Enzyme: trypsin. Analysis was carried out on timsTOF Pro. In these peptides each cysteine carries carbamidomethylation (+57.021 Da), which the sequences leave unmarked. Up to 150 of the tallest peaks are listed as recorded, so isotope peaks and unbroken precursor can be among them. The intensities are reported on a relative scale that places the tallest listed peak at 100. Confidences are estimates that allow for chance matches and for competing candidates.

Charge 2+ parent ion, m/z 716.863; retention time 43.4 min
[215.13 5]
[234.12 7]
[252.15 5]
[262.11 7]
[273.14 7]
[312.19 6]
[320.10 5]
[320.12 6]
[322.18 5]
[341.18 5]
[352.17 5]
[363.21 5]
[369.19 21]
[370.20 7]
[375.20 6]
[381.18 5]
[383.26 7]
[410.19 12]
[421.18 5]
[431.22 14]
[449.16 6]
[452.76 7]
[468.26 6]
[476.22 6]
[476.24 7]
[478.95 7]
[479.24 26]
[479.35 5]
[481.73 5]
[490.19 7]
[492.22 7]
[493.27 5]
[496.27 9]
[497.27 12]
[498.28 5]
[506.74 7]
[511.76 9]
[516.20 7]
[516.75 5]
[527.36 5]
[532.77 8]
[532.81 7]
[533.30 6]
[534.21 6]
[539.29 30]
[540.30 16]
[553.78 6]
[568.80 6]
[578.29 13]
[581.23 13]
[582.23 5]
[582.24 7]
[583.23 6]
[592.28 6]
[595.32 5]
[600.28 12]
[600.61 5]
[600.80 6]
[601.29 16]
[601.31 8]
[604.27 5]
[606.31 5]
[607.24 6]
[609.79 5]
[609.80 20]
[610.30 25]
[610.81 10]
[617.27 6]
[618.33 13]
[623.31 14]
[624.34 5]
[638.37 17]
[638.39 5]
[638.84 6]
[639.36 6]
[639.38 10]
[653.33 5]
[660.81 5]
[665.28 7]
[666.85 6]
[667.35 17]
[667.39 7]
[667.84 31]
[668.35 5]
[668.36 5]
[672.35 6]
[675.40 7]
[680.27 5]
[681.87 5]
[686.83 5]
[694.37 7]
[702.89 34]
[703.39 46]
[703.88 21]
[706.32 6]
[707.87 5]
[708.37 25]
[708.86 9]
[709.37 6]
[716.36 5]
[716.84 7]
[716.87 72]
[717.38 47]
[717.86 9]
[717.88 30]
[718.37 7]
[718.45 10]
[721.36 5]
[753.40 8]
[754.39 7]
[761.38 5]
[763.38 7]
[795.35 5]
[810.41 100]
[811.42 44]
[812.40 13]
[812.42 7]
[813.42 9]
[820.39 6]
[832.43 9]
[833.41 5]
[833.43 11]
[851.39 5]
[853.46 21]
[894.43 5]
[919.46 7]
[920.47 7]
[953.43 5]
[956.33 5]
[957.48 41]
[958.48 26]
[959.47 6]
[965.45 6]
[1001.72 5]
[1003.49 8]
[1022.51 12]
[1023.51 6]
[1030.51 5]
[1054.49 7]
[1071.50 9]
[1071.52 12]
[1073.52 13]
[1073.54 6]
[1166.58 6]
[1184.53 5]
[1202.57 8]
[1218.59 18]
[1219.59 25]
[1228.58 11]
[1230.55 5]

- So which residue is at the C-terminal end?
  R (arginine).

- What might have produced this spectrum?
  TIFNFGDVAVGHR [0.99]

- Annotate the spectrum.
  810.41 [y(8)], 811.42 [y(8) iso1], 957.48 [y(9)], 539.29 [y(5)], 479.24 [y(9)++], 610.30 [y(11)++ iso1], 1219.59 [y(11) iso1], 369.19 [y(3)], 609.80 [y(11)++], 1218.59 [y(11)], 638.37 [y(6)], 601.29 [y(11)-NH3++], 623.31 [b(5)], 1071.52 [y(10)], 753.40 [y(7)], 476.24 [b(4)], 812.42 [y(8) iso2], 370.20 [y(3) iso1], 1054.49 [y(10)-NH3], 375.20 [int IFN], 320.12 [int FGD], 965.45 [b(9)], 468.26 [y(4)], 600.80 [y(11)-H2O++], 215.13 [b(2)], 352.17 [y(3)-NH3], 707.87 [p-H2O++], 894.43 [b(8)], 595.32 [a(5)]

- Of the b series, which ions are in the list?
  b2, b4, b5, b8 and b9.

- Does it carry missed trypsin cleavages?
  The peptide contains none.